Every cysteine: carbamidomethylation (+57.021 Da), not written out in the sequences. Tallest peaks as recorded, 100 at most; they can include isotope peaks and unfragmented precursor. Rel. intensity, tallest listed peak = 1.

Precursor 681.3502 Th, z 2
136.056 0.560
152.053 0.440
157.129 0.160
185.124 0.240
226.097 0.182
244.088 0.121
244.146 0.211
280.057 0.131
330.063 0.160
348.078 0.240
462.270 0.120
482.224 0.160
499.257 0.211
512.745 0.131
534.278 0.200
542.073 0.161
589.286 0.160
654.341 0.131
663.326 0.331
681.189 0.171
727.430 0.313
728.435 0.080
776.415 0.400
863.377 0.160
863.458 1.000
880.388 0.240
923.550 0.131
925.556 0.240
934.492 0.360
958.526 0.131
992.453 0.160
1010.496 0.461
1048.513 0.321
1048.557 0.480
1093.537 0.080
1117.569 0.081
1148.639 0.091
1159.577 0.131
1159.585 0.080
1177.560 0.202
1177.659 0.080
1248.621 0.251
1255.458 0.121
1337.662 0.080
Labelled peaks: y4 = 534.278; y5 = 663.326; y6 = 776.415; y8 = 934.492; y9 = 1048.513; y10 = 1177.560; y10++ = 589.286; y11 = 1248.621; b5 = 499.257; y10-H2O = 1159.577; b5-NH3 = 482.224
Peptide matches:
- LAENASLEEMVR (90%)
Theoretical neutral mass: 1360.6657 Da; Share of listed intensity explained: 28%; Source protein: ATP-dependent 6-phosphofructokinase isozyme 2 (pfkB, P06999); Species: Escherichia coli; Measured neutral mass: 1360.686 Da; Stretches of unproven order: E9-R12

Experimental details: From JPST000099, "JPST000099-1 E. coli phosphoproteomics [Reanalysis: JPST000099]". The sample analysed here came from Escherichia coli. Sample details: extract: phosphopeptide enrichment. Digestion enzyme: trypsin. The measurements were made on TripleTOF 5600.